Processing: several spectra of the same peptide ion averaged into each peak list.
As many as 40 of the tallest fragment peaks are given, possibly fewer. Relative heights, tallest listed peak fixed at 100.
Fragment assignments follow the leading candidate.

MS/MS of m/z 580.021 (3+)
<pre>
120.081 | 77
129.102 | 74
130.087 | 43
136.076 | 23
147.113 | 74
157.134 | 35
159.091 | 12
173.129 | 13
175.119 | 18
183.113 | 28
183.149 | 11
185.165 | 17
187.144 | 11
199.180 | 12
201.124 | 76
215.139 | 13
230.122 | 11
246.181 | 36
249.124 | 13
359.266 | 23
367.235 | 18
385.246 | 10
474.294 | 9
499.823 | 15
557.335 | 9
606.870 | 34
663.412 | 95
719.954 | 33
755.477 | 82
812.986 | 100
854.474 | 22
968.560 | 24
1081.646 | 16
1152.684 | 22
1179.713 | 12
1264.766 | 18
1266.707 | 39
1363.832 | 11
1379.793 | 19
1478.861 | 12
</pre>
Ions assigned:
147.11: y(1)+
246.18: y(2)+
359.27: y(3)+
474.29: y(4)+
499.82: y(9)++
557.34: y(10)++
606.87: y(11)++
663.41: y(12)++
719.95: y(13)++
755.48: y(14)++
812.99: y(15)++
1264.77: b(12)+
1379.79: b(13)+
129.10: y(1)-H2O+
130.09: y(1)-NH3+
201.12: a(2)+
Candidate: IDAILVDRLAALDLVK 0.99
Calculated monoisotopic mass: 1737.0400 Da
Share of listed intensity explained: 61%
Backbone bonds with an ion: 11 of 15
From protein: L-cystine-binding protein TcyJ (tcyJ, P0AEM9)
Protein positions: 191-206
Residues whose order the peaks leave open: R8-L12

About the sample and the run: The specimen is from Escherichia coli. Fragmentation was done with HCD.